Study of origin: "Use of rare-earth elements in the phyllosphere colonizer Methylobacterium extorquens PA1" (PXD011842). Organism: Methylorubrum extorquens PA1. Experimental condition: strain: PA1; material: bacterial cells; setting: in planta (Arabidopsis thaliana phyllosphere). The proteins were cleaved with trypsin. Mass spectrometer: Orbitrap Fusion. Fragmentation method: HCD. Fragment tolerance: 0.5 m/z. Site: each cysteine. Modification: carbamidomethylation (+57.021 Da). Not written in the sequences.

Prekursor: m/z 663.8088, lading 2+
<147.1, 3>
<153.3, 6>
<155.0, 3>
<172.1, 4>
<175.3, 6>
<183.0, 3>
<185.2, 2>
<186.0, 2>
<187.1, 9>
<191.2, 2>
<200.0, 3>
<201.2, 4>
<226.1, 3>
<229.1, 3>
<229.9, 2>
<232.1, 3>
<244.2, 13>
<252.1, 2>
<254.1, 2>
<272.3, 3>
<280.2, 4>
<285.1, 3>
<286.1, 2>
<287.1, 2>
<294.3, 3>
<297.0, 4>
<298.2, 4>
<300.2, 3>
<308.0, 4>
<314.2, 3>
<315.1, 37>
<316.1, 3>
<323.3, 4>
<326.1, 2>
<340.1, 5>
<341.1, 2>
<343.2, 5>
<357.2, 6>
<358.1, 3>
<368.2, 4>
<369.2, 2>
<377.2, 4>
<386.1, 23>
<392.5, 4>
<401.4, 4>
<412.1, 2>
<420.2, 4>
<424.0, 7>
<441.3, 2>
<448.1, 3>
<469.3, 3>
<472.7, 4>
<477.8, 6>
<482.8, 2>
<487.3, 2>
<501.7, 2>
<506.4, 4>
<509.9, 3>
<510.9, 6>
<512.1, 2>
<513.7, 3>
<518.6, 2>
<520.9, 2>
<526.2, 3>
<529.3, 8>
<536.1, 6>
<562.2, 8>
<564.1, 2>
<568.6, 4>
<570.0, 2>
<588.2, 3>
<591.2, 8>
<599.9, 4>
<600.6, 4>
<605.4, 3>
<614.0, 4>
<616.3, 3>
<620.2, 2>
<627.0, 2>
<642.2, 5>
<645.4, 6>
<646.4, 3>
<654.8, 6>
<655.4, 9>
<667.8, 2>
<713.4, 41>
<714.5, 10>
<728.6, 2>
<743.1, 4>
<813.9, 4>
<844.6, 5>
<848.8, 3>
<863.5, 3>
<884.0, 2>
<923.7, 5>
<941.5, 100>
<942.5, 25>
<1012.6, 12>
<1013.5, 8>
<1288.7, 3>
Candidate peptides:
* ADQAPMPSPAEGR [0.99]
Chemical formula: C54H87N17O20S | Precursor error: -0.3 ppm | Neutral mass: 1325.603 Da | Stretches of unproven order: A1-D2, P9-E11
Peak assignments: 175.3 y1; 187.1 b2; 232.1 y2; 287.1 a3; 315.1 b3; 343.2 y3-H2O; 368.2 b4-H2O; 386.1 b4; 529.3 y5; 616.3 y6; 713.4 y7; 714.5 y7 isotope; 844.6 y8; 941.5 y9; 942.5 y9 isotope; 1012.6 y10; 1013.5 y10 isotope